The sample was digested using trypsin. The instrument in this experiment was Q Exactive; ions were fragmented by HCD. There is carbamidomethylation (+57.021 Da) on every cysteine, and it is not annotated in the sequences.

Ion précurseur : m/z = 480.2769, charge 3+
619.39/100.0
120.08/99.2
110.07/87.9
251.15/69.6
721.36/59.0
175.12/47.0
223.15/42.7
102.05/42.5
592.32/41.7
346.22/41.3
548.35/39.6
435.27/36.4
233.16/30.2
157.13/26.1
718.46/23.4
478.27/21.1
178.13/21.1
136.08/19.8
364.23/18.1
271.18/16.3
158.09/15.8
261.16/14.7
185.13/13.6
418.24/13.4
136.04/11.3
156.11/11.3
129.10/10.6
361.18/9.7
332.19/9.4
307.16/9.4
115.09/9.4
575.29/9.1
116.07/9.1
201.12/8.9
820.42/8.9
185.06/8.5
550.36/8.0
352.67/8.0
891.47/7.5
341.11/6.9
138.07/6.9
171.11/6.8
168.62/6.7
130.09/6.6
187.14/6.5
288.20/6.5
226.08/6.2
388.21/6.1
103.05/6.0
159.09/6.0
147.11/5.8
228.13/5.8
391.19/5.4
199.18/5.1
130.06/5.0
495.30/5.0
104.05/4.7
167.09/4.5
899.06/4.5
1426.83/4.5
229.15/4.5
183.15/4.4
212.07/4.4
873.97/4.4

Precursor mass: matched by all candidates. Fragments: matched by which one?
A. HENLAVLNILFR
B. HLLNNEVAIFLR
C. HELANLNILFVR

B

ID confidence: confident, 99%
Peaks accounted for:
102.05  Imm-E
110.07  Imm-H
120.08  Imm-F
157.13  AI-CO internal
158.09  y1-NH3
171.11  VA internal
175.12  y1
185.13  AI internal
223.15  a2
228.13  LN internal
233.16  IF-CO internal
251.15  b2
261.16  IF internal
271.18  y2-NH3
288.20  y2
332.19  AIF internal
346.22  b3-H2O
352.67  b6-NH3(2+)
361.18  b6(2+)
364.23  b3
418.24  y3-NH3
435.27  y3
478.27  b4
548.35  y4
575.29  b5-NH3
592.32  b5
619.39  y5
718.46  y6
721.36  b6
820.42  b7
891.47  b8